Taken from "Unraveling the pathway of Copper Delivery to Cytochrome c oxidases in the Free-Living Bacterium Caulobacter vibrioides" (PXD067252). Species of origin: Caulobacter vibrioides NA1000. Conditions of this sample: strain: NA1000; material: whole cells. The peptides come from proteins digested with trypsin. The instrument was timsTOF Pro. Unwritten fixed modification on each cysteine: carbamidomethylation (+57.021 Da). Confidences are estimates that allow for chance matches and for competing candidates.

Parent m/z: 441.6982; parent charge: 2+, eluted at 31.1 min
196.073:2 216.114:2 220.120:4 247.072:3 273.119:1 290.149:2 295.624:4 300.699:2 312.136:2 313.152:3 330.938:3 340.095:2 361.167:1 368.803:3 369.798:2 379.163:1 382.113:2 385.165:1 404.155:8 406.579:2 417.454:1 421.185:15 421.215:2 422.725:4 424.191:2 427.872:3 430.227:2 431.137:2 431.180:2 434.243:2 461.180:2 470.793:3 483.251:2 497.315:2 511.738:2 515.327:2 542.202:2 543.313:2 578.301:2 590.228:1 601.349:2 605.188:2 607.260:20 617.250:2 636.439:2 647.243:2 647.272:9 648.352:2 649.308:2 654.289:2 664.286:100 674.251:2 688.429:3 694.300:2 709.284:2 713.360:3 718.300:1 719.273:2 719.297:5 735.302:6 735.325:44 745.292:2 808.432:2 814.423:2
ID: FAGWMDR
Estimated probability: 99%
Competing matches: nothing close
Molecular formula: C40H55N11O10S; Matched intensity: 64%; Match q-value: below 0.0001; Protein: Signal peptide peptidase A (sppA, A0A0H3C8B4); Position in protein: 456-462; Neutral mass: 881.382 Da
Annotation:
mz,ion
664.29,y5
735.33,y6
607.26,y4
421.19,y3
647.27,y5-NH3
404.16,y3-NH3
295.62,y4-NH3++
247.07,int(MD)
290.15,y2
590.23,y4-NH3
718.30,y6-NH3
273.12,y2-NH3